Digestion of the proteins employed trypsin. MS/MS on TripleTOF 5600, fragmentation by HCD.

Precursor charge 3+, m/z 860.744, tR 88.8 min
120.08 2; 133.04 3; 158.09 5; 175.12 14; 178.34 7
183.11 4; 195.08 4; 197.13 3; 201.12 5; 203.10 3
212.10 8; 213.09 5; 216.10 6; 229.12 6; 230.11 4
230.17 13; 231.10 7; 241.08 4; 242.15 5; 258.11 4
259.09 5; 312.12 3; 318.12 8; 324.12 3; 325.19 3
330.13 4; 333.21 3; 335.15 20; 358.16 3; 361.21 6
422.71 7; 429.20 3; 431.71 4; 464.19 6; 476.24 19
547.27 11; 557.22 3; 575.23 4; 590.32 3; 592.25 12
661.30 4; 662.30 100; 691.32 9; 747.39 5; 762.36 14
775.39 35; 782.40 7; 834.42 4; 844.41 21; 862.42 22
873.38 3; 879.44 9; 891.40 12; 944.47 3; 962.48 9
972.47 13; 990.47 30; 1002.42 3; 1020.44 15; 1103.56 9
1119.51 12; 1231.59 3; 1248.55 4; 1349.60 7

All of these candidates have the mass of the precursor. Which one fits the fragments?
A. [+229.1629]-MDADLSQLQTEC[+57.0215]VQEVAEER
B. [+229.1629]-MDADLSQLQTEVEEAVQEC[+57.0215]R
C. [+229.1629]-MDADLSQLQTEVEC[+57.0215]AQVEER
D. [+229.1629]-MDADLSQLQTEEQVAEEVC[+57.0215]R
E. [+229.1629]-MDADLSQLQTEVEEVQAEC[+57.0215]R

[+229.1629]-MDADLSQLQTEVEEAVQEC[+57.0215]R, option B. Matching the b and y ions to the spectrum gives 12 for A, 19 for B, 14 for C, 14 for D and 17 for E.

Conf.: 99%
What each peak is: imm. C(cam) (133.04), y1-NH3 (158.09), y1 (175.12), internal-LS-H2O (183.11), internal-LS (201.12), internal-TE-CO (203.10), internal-QT-H2O (212.10), internal-TE-H2O (213.09), internal-SQ (216.10), internal-DL (229.12), internal-QT (230.11), whole tag (230.17), internal-TE (231.10), internal-EE-H2O (241.08), internal-QL (242.15), internal-QE (258.11), internal-EE (259.09), internal-EEA-H2O (312.12), y2-NH3 (318.12), internal-EEA (330.13), a1 (333.21), y2 (335.15), internal-EVE (358.16), b1 (361.21), internal-VEEA (429.20), y3 (464.19), b2 (476.24), b3 (547.27), y4-NH3 (575.23), y4 (592.25), b4 (662.30), y5 (691.32), a5 (747.39), y6 (762.36), b5 (775.39), a6 (834.42), b6-H2O (844.41), b6 (862.42), y7-H2O (873.38), y7 (891.40), a7 (962.48), b7-H2O (972.47), b7 (990.47), y8-H2O (1002.42), y8 (1020.44), b8 (1103.56), y9 (1119.51), y10 (1248.55), y11 (1349.60)